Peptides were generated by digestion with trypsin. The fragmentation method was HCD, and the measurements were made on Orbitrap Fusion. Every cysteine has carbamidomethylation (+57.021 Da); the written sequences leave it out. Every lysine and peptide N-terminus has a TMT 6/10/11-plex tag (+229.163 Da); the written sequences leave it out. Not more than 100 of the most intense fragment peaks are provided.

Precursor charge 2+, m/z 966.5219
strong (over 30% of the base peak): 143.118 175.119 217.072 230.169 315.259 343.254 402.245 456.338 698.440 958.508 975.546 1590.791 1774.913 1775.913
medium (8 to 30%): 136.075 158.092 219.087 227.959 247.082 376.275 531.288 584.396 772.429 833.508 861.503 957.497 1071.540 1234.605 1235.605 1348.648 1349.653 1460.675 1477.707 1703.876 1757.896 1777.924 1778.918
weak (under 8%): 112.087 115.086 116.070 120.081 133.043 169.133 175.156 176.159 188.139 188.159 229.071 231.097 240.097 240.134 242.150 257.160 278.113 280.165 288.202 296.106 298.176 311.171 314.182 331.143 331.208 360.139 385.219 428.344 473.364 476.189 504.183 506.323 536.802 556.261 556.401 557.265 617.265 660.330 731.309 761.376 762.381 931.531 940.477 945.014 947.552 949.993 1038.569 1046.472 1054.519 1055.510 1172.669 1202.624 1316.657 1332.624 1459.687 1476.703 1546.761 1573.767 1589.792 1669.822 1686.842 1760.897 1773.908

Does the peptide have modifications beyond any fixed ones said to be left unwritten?
No, there is none to report.

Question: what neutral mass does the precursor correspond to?
The neutral mass is 1931.029 Da, from (m/z − 1.00728) × 2.

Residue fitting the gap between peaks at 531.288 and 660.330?
Gap 129.042: glutamate (E), residue mass 129.043.

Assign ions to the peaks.
m/z 175.119: y1 +R
m/z 331.208: y3 +GV
m/z 402.245: y4 +A
m/z 531.288: y5 +E
m/z 660.330: y6 +E
m/z 761.376: y7 +T
m/z 957.497: y9 +PV
m/z 1071.540: y10 +N
m/z 1234.605: y11 +Y
m/z 1348.648: y12 +N
m/z 1476.703: y13 +Q
m/z 1589.792: y14 +L
m/z 343.254: b1 +L
m/z 456.338: b2 +L
m/z 584.396: b3 +Q
m/z 698.440: b4 +N
m/z 861.503: b5 +Y
m/z 975.546: b6 +N
m/z 158.092: y1-NH3
m/z 257.160: y2-NH3
m/z 314.182: y3-NH3
m/z 385.219: y4-NH3
m/z 940.477: y9-NH3
m/z 1054.519: y10-NH3
m/z 1459.687: y13-NH3
m/z 315.259: a1
m/z 428.344: a2
m/z 556.401: a3
m/z 833.508: a5
m/z 947.552: a6
m/z 231.097: internal TE
m/z 242.150: internal LQ
m/z 278.113: internal NY
m/z 280.165: internal PVT-H2O
m/z 298.176: internal PVT
m/z 311.171: internal NPV
m/z 360.139: internal TEE
m/z 556.261: internal PVTEE
m/z 112.087: immonium R-NH3
m/z 136.075: immonium Y
m/z 230.169: intact tag

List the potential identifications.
{"LLQNYNPVTEEAGVR": 0.99}

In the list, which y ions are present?
y1, y3, y4, y5, y6, y7, y9, y10, y11, y12, y13 and y14.

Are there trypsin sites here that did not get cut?
Count: 0.

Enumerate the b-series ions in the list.
b1, b2, b3, b4, b5 and b6.